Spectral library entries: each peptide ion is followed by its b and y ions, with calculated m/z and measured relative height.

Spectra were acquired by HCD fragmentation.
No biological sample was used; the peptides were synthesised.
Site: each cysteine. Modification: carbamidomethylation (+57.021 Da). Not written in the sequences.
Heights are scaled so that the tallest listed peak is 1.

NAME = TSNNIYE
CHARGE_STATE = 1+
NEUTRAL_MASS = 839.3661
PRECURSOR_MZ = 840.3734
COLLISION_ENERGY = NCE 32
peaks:
189.087 <0.10> "b(2)"
303.130 <0.12> "b(3)"
311.124 <0.12> "y(2)"
417.173 <1.00> "b(4)"
530.257 <0.57> "b(5)"
693.320 <0.03> "b(6)"
END

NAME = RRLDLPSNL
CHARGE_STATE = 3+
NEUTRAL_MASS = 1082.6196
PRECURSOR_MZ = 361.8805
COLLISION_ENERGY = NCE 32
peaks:
132.102 <0.05> "y(1)"
271.164 <1.00> "b(4)^2+"
327.706 <0.24> "b(5)^2+"
376.232 <0.04> "b(6)^2+"
419.748 <0.06> "b(7)^2+"
476.770 <0.10> "b(8)^2+"
541.320 <0.03> "b(4)"
END

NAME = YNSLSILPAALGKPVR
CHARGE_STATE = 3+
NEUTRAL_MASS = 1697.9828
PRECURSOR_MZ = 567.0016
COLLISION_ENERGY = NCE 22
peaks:
278.114 <0.36> "b(2)"
365.146 <0.14> "b(3)"
371.240 <0.02> "y(3)"
454.787 <0.17> "y(9)^2+"
478.230 <0.04> "b(4)"
511.329 <0.18> "y(10)^2+"
556.357 <0.03> "y(5)"
565.262 <0.02> "b(5)"
567.872 <0.20> "y(11)^2+"
611.388 <1.00> "y(12)^2+"
667.930 <0.24> "y(13)^2+"
669.441 <0.02> "y(6)"
711.446 <0.82> "y(14)^2+"
768.467 <0.15> "y(15)^2+"
908.568 <0.11> "y(9)"
1021.652 <0.02> "y(10)"
END

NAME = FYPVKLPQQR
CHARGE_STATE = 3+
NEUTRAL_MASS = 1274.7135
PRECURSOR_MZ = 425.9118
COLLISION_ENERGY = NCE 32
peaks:
175.119 <0.14> "y(1)"
264.648 <0.07> "y(4)^2+"
303.178 <0.04> "y(2)"
311.139 <0.05> "b(2)"
321.190 <0.02> "y(5)^2+"
431.236 <0.03> "y(3)"
434.772 <0.10> "y(7)^2+"
483.298 <0.22> "y(8)^2+"
528.289 <1.00> "y(4)"
641.373 <0.46> "y(5)"
769.468 <0.59> "y(6)"
868.536 <0.13> "y(7)"
END

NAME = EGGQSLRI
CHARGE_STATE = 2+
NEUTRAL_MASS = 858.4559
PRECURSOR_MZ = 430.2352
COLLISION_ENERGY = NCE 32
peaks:
132.102 <0.07> "y(1)"
187.071 <0.03> "b(2)"
288.203 <0.43> "y(2)"
401.287 <0.30> "y(3)"
488.319 <1.00> "y(4)"
616.378 <0.10> "y(5)"
673.399 <0.19> "y(6)"
730.421 <0.19> "y(7)"
END

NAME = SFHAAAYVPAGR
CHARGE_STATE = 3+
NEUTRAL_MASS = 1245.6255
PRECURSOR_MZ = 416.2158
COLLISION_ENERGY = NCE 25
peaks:
175.119 <0.02> "y(1)"
200.619 <0.38> "y(4)^2+"
232.140 <0.03> "y(2)"
303.178 <0.11> "y(3)"
372.167 <0.02> "b(3)"
374.674 <0.02> "b(7)^2+"
400.230 <1.00> "y(4)"
443.204 <0.04> "b(4)"
499.299 <0.02> "y(5)"
514.241 <0.06> "b(5)"
585.278 <0.21> "b(6)"
748.341 <0.30> "b(7)"
847.410 <0.03> "b(8)"
END

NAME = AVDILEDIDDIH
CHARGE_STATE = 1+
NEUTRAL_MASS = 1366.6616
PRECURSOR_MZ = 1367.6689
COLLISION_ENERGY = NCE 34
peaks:
156.077 <0.86> "y(1)"
171.113 <0.11> "b(2)"
269.161 <0.36> "y(2)"
286.140 <1.00> "b(3)"
384.188 <0.17> "y(3)"
399.224 <0.65> "b(4)"
499.215 <0.23> "y(4)"
512.308 <0.23> "b(5)"
612.299 <0.16> "y(5)"
641.350 <0.12> "b(6)"
727.326 <0.10> "y(6)"
756.377 <0.21> "b(7)"
856.368 <0.06> "y(7)"
869.461 <0.04> "b(8)"
969.452 <0.06> "y(8)"
1082.536 <0.04> "y(9)"
1099.515 <0.02> "b(10)"
1197.563 <0.03> "y(10)"
END

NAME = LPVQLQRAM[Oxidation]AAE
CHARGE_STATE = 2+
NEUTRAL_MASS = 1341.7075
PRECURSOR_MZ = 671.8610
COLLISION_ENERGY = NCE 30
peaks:
148.060 <0.21> "y(1)"
211.144 <0.65> "b(2)"
219.098 <0.19> "y(2)"
290.135 <0.06> "y(3)"
310.213 <0.23> "b(3)"
437.170 <0.05> "y(4)"
438.271 <0.40> "b(4)"
453.780 <0.05> "b(8)^2+"
517.258 <0.05> "y(9)^2+"
527.297 <0.36> "b(9)^2+"
551.355 <0.10> "b(5)"
562.816 <0.54> "b(10)^2+"
598.334 <0.36> "b(11)^2+"
615.319 <1.00> "y(11)^2+"
664.308 <0.27> "y(6)"
792.367 <0.33> "y(7)"
835.515 <0.06> "b(7)"
905.451 <0.55> "y(8)"
1033.510 <0.59> "y(9)"
1053.587 <0.06> "b(9)"
1124.625 <0.06> "b(10)"
1132.578 <0.38> "y(10)"
1229.631 <0.11> "y(11)"
END